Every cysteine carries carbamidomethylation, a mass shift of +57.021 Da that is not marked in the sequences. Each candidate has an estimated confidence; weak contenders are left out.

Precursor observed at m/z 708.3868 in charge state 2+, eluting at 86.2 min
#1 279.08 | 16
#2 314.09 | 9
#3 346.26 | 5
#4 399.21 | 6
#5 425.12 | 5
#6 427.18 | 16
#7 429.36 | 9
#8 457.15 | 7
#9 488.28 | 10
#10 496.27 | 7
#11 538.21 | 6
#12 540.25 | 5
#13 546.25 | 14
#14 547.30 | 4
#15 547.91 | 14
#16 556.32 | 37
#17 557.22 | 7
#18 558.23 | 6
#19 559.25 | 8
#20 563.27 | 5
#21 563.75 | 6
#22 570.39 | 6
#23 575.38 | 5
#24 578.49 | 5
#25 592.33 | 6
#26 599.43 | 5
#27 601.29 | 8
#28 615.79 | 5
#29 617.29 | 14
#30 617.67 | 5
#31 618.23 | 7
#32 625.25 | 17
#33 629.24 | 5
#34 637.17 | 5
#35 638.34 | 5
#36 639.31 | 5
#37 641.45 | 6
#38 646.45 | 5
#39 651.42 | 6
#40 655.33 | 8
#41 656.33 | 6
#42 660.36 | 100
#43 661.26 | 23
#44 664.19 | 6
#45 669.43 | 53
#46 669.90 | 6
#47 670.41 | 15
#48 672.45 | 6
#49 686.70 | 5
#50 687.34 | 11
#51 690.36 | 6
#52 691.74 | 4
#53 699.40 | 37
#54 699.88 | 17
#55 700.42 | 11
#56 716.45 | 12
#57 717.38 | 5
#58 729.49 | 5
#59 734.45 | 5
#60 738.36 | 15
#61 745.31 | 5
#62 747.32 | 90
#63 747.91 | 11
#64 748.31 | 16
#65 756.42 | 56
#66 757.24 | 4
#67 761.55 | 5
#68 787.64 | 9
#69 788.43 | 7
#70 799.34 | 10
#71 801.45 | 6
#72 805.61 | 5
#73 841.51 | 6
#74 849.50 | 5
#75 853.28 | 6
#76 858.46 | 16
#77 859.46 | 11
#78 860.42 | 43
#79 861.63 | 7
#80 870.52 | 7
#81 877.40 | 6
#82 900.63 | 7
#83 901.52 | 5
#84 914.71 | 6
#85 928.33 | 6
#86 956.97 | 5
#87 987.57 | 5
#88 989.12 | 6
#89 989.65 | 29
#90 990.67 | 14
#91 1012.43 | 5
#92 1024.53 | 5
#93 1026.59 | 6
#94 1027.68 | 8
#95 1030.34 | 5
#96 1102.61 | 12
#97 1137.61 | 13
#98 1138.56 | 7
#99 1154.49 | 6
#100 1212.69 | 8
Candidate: VDVIELSPSTLSR
Confidence: 0.99
Molecular formula: C61H106N16O22; Monoisotopic mass: 1414.7668 Da; Mass error: -5.4 ppm; Explained intensity: 51%; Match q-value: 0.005; Species: Prymnesium parvum
Fragment assignments:
563.27  y5
660.36  y6 +P
747.32  y7 +S
860.42  y8 +L
989.65  y9 +E
1102.61  y10 +I
601.29  y11^2+ +V
314.09  b3 +VDV
427.18  b4 +I
556.32  b5 +E
669.43  b6 +L
756.42  b7 +S
546.25  y5-NH3
729.49  y7-H2O
538.21  b5-H2O
651.42  b6-H2O
738.36  b7-H2O
399.21  a4
699.40  precursor-H2O^2+
547.30  y5-NH3 M+1
557.22  b5 M+1
661.26  y6 M+1
757.24  b7 M+1
990.67  y9 M+1

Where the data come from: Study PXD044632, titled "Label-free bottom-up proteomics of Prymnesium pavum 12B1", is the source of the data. This one is from Prymnesium parvum. Conditions of this sample: strain: 12B1; material: lyophilized cell pellet; extract: tryptic peptides (urea/SDS lysate). The digest was prepared with trypsin. The measurements used Orbitrap Fusion as the mass spectrometer and CID for fragmentation. The fragment scans are low resolution (about ±0.5 m/z).